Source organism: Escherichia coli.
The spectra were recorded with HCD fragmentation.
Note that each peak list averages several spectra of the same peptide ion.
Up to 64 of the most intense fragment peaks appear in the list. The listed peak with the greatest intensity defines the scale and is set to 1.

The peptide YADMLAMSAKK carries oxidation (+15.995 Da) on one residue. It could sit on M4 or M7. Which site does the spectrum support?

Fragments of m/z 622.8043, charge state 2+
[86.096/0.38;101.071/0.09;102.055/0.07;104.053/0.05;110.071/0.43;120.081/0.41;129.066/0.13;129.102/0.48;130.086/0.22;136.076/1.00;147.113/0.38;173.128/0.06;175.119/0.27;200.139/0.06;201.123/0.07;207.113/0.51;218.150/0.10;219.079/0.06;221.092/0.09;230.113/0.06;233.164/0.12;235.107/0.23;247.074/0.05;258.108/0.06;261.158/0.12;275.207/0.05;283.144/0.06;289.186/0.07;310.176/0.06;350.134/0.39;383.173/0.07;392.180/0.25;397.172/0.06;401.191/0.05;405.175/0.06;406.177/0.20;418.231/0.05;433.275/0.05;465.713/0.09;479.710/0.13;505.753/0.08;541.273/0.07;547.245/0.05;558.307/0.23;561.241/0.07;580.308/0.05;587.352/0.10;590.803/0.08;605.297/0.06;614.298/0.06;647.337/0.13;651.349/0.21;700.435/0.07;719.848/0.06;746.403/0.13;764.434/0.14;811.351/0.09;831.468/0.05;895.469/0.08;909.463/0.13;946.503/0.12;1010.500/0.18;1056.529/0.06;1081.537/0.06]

M7 accounts for y5 at 580.308, y6 at 651.349 and y7 at 764.434, which M4 cannot do. Position of the modification: M7. Written out: YADMLAM[Oxidation]SAKK.

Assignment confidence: very strong, 99%
Interpreted peaks:
y1 147.113
y2 275.207
y4 433.275
y5 580.308
y6 651.349
y7 764.434
y8 895.469
y9 1010.500
y9 2+ 505.753
y10 1081.537
y10 2+ 541.273
b2 235.107
b3 350.134
y1-H2O 129.102
y1-NH3 130.086
y6-CH4SO 587.352
y7-CH4SO 700.435
y8-CH4SO 831.468
y9-CH4SO 946.503
a2 207.113
precursor-CH4SO 2+ 590.803
internal-AK 200.139
internal-AM[Oxidation] 219.079
internal-DM 247.074
Imm-L/I 86.096
Imm-M 104.053
Imm-Y 136.076